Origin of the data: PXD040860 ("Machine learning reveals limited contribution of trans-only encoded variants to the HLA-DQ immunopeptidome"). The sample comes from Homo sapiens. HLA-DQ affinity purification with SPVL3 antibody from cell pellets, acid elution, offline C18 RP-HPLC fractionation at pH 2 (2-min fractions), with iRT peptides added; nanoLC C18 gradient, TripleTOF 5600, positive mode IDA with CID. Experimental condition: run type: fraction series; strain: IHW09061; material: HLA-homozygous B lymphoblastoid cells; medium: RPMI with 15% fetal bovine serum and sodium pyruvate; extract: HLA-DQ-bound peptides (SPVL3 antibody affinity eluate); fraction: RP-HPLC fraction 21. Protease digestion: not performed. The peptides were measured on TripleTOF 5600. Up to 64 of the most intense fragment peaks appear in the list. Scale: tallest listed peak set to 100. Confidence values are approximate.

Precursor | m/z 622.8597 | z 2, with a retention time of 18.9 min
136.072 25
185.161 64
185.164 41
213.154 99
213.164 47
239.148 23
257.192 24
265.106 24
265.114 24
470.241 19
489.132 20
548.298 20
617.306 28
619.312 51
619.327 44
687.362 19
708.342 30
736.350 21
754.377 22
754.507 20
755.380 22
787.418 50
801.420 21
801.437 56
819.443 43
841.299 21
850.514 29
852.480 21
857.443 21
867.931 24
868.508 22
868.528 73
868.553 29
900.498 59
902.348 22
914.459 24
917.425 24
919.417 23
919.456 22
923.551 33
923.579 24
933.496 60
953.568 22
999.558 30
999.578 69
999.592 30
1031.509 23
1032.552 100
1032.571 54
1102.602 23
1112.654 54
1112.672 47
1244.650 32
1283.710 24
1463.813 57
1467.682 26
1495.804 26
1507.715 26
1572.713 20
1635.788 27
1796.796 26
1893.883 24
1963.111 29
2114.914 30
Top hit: VIVNSLKNMIN (secure)
Molecular formula: C54H97N15O16S; Explained intensity: 26%; Bond coverage: 7 of 10; Observed mass: 1243.705 Da; Stretches of unproven order: V1-I2, S5-L6, K7-N8
Fragment ions: a2+ at 185.164, b2+ at 213.164, y5+ at 619.327, y7-H2O+ at 801.437, y7+ at 819.443, b8-H2O+ at 850.514, b8+ at 868.528, y8+ at 933.496, b9+ at 999.558, y9+ at 1032.552, b10+ at 1112.654